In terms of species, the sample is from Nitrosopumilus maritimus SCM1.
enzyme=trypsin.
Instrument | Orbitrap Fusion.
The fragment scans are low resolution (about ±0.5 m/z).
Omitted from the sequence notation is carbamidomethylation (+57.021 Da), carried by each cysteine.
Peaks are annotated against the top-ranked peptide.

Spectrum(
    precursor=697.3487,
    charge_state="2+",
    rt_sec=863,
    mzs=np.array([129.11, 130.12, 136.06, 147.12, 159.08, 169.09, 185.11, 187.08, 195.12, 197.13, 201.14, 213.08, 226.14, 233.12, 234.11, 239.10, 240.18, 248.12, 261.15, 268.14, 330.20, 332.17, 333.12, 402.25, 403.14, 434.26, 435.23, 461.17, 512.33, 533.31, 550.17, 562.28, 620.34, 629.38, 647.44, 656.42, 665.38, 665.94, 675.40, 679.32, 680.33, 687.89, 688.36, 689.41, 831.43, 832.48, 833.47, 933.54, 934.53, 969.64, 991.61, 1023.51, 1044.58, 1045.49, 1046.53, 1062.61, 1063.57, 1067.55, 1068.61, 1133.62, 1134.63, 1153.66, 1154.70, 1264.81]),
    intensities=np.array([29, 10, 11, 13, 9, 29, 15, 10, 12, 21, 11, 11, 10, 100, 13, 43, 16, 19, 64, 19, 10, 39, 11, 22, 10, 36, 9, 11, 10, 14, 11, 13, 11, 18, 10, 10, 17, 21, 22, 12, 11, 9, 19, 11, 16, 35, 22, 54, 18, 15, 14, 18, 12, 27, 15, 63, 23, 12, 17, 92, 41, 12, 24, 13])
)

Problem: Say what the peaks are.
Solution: 147.12 y1 +K | 248.12 y2 +T | 434.26 y4 +GE | 533.31 y5 +V | 832.48 y8 +GEI | 933.54 y9 +T | 1062.61 y10 +E | 1133.62 y11 +A | 261.15 b2 +M[+15.9949]L | 332.17 b3 +A | 461.17 b4 +E | 562.28 b5 +T | 129.11 y1-H2O | 629.38 y6-NH3 | 1044.58 y10-H2O | 1045.49 y10-NH3 | 233.12 a2 | 688.36 precursor-H2O 2+ | 435.23 y4 isotope | 833.47 y8 isotope | 934.53 y9 isotope | 1046.53 y10-NH3 isotope | 1063.57 y10 isotope | 1134.63 y11 isotope

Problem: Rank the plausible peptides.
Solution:
1) M[+15.9949]LAETGEIVGETK 0.99

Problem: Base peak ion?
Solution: m/z 233.12: a2, the first 2 residues (ML), charge 1+, minus CO.

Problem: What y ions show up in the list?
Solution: y1, y2, y4, y5, y8, y9, y10 and y11.

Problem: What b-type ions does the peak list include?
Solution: b2, b3, b4 and b5.